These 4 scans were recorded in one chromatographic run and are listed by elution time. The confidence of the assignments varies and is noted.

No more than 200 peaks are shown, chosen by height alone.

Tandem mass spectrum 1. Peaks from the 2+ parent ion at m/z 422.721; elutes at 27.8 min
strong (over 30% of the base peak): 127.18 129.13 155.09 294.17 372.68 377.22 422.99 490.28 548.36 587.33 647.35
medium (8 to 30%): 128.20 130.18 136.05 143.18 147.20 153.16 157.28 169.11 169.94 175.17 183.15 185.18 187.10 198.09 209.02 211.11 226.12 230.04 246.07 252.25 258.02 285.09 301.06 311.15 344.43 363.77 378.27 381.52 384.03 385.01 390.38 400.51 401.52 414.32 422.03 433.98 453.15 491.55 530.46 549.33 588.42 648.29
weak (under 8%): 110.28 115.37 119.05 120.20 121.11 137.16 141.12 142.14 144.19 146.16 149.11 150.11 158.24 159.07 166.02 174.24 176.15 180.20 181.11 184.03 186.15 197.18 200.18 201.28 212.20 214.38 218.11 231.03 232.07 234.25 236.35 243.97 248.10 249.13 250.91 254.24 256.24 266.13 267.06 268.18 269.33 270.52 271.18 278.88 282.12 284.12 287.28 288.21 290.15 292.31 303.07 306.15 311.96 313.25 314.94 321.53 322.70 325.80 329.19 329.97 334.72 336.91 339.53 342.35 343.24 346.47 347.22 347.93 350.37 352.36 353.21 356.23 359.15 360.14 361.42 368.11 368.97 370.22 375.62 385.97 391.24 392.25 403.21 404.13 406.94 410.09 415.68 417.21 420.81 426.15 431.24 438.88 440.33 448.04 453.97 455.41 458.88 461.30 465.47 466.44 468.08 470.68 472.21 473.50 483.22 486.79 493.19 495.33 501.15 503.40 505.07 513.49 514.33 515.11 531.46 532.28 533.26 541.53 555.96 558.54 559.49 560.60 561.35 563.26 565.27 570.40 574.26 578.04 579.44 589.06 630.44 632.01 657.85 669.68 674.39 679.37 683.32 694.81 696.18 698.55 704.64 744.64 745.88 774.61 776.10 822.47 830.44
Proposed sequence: AGEPLAMR (75%)
Precursor neutral mass: 843.427 Da
Fragment matches: 129.13 b2, 175.17 y1, 230.04 a3, 258.02 b3, 294.17 y5++, 306.15 y2, 377.22 y3, 378.27 y3 13C, 490.28 y4, 587.33 y5, 588.42 y5 13C

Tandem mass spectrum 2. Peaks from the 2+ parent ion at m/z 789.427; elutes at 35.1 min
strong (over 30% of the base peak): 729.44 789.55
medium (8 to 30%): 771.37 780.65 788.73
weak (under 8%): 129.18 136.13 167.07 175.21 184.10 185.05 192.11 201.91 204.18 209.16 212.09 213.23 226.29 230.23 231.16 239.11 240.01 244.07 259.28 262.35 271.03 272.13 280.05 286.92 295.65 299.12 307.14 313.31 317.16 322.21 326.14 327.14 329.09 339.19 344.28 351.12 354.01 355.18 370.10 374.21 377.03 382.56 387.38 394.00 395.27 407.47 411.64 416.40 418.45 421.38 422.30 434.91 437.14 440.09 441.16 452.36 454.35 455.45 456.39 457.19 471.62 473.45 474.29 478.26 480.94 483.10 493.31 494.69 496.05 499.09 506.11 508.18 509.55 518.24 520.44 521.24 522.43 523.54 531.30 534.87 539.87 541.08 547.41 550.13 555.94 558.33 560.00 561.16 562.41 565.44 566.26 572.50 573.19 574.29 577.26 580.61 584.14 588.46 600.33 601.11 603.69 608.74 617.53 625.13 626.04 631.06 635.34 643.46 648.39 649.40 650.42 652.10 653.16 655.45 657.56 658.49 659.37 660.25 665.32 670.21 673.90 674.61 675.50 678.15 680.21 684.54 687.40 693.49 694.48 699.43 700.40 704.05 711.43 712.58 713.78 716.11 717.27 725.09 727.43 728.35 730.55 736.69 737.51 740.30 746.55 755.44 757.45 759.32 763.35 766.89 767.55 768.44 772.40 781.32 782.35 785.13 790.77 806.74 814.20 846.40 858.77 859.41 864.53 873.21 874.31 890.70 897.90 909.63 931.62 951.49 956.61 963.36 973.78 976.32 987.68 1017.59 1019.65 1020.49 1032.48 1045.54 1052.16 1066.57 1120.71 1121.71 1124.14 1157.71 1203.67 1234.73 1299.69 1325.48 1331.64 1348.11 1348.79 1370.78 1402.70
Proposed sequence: unidentified
Precursor neutral mass: 1576.839 Da

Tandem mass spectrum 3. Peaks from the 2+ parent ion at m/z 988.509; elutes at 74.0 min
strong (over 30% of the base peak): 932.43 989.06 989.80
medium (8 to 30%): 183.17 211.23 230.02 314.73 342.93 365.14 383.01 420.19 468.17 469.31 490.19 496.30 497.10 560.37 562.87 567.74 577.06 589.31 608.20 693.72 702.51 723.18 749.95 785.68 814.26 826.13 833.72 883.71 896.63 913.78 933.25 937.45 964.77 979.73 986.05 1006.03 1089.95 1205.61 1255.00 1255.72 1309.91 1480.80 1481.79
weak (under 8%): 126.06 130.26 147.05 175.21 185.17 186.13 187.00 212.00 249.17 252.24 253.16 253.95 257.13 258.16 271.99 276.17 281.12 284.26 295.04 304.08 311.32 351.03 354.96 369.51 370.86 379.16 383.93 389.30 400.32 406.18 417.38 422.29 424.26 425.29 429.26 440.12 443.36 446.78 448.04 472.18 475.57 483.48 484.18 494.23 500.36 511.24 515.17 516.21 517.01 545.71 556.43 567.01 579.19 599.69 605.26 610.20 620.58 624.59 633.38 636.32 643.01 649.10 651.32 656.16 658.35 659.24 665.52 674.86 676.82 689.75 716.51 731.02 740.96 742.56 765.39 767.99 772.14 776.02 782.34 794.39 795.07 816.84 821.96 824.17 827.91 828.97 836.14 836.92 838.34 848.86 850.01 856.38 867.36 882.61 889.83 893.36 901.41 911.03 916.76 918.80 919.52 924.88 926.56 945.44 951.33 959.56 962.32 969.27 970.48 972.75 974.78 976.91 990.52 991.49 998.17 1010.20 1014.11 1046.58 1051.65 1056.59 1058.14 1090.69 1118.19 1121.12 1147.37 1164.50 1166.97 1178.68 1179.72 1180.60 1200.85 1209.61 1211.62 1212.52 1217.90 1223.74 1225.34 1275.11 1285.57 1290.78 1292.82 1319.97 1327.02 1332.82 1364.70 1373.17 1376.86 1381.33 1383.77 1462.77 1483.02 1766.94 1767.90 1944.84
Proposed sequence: LPPGMPEPTPEQIAEIEK (98%)
Monoisotopic mass: 1974.9972 Da; Cleavages seen: 12 of 17; Organism: Methylorubrum extorquens; Precursor neutral mass: 1975.003 Da
Fragment matches: 147.05 y1, 183.17 a2, 211.23 b2, 258.16 y2-H2O, 276.17 y2, 365.14 b4, 389.30 y3, 496.30 b5, 497.10 b5 13C, 500.36 y4-H2O, 589.31 y5, 702.51 y6, 883.71 y16++, 932.43 y17++, 959.56 y8, 979.73 parent-H2O++, 1056.59 y9, 1383.77 y12, 1462.77 y13-H2O, 1480.80 y13, 1481.79 y13 13C

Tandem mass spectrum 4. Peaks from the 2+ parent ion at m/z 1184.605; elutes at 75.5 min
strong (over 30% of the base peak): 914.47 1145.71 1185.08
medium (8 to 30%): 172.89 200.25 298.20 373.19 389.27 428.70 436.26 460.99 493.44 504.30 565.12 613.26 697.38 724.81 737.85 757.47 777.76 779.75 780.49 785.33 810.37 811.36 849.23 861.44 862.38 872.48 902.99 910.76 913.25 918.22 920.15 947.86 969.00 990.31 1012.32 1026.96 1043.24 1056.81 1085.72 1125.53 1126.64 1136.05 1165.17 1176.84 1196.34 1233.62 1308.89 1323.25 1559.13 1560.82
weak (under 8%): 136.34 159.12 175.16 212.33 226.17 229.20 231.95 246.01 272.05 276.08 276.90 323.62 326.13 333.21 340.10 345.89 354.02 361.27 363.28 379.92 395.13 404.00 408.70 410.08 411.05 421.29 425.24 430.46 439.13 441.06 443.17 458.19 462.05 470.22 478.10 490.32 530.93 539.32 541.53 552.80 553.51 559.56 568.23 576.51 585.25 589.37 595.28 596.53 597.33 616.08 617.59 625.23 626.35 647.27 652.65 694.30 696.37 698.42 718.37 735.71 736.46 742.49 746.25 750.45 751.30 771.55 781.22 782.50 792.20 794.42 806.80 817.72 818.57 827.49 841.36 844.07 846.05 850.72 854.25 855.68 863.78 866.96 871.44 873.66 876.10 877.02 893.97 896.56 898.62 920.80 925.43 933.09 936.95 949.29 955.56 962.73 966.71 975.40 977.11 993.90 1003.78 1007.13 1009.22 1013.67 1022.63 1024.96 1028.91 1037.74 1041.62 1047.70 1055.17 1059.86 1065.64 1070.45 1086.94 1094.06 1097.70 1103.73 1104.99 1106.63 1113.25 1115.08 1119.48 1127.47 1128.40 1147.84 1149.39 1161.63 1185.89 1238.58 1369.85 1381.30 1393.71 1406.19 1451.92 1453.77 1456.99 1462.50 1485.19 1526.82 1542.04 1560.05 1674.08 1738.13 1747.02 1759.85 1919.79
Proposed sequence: unknown
Precursor neutral mass: 2367.195 Da

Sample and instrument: Species sampled: Methylorubrum extorquens PA1. The sample: strain: PA1; material: bacterial cells. Proteolysis was carried out with trypsin. MS/MS on Orbitrap Fusion, fragmentation by HCD. Fragment tolerance: 0.5 m/z.